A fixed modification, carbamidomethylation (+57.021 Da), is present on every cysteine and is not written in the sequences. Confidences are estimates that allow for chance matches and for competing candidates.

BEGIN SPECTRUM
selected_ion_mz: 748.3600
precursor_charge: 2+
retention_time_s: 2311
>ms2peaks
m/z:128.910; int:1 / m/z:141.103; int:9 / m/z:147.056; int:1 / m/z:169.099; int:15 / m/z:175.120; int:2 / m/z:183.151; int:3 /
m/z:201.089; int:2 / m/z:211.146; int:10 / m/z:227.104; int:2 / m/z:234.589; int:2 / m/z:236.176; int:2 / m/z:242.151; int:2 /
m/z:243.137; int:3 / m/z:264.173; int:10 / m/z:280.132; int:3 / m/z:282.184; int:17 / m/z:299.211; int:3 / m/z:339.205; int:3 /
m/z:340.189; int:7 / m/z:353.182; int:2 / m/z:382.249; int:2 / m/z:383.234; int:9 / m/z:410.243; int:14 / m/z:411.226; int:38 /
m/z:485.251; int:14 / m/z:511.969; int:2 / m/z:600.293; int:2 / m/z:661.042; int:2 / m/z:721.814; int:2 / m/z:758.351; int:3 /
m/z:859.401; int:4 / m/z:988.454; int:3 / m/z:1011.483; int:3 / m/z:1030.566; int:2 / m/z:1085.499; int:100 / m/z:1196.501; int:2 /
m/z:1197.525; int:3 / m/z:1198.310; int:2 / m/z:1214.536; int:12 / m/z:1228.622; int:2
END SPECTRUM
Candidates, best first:
* APLQ[+0.9840]PETSADFYR (high, 99%)
Source protein: Dynein axonemal assembly factor 19 (DNAAF19, Q8IW40) | Position in protein: 95-107 | Measured neutral mass: 1494.705 Da | Order not fixed by the main ion series: A1-P2, S8-D10, F11-Y12
Peak annotations: 175.120 -> y1 | 485.251 -> y3 | 758.351 -> y6 | 859.401 -> y7 | 988.454 -> y8 | 1085.499 -> y9 | 1214.536 -> y10 | 169.099 -> b2 | 282.184 -> b3 | 411.226 -> b4 | 1197.525 -> y10-NH3 | 264.173 -> b3-H2O | 141.103 -> a2 | 383.234 -> a4 | 183.151 -> internal-PL-CO | 211.146 -> internal-PL | 227.104 -> internal-Q[+0.9840]P | 243.137 -> internal-LQ[+0.9840] | 340.189 -> internal-PLQ[+0.9840]

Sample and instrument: The sample under study is from Homo sapiens. Proteins were subjected to digestion with trypsin. How were the ions fragmented? By HCD.